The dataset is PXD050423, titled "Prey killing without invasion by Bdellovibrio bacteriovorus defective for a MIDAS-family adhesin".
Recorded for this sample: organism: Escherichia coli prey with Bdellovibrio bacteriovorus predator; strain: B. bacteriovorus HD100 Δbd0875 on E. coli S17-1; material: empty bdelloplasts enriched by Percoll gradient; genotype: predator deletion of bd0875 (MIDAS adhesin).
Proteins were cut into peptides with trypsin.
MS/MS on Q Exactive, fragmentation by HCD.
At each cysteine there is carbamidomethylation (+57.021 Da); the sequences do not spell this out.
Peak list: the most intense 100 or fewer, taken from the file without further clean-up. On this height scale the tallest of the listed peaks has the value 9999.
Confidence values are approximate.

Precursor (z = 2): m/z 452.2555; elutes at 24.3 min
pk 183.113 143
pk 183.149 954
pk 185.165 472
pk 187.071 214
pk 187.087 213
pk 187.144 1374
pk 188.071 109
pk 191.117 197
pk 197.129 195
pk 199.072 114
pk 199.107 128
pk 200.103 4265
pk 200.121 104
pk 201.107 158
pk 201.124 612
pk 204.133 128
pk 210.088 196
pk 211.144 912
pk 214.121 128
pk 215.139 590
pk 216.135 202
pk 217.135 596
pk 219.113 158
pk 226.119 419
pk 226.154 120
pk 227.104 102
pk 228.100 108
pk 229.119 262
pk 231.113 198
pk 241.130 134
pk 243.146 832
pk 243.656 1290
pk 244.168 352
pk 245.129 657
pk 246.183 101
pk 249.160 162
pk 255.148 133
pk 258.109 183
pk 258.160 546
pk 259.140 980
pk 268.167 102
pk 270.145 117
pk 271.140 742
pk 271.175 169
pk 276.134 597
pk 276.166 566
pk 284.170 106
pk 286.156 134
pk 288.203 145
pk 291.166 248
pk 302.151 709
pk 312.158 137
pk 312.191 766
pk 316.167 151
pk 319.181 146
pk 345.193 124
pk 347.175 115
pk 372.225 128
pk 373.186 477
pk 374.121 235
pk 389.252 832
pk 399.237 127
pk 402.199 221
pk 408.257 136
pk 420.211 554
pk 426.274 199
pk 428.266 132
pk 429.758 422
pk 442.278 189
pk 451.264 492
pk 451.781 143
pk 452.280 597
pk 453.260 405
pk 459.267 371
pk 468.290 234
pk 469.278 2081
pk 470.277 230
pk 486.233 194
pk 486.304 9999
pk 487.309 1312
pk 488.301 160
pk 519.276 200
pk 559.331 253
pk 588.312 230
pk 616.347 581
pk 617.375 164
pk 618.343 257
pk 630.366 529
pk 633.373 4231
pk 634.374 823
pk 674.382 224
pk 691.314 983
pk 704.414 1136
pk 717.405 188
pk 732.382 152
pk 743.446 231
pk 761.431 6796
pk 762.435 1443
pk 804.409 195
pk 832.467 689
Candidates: {"AAGAFPLTR": 0.99}
Mods: none
Chemical formula: C41H66N12O11
Intensity explained: 75%
Peptide ends: one end was not made by the enzyme
Fragment assignments: 183.15 = int. PL-CO; 187.14 = int. LT-CO; 191.12 = int. AF-CO; 197.13 = int. LT-H2O; 200.10 = b_3; 201.11 = b_3 isotope; 211.14 = int. PL; 215.14 = int. LT; 217.14 = int. FP-CO; 219.11 = int. AF; 243.15 = a_4; 243.66 = y_4++; 245.13 = int. FP; 258.16 = y_2-H2O; 259.14 = y_2-NH3; 271.14 = b_4; 276.13 = int. GAF; 276.17 = y_2; 312.19 = int. PLT; 316.17 = int. AFP; 372.23 = y_3-NH3; 373.19 = int. GAFP; 389.25 = y_3; 468.29 = y_4-H2O; 469.28 = y_4-NH3; 470.28 = y_4-NH3 isotope; 486.30 = y_4; 487.31 = y_4 isotope; 616.35 = y_5-NH3; 633.37 = y_5; 634.37 = y_5 isotope; 704.41 = y_6; 761.43 = y_7; 762.44 = y_7 isotope; 832.47 = y_8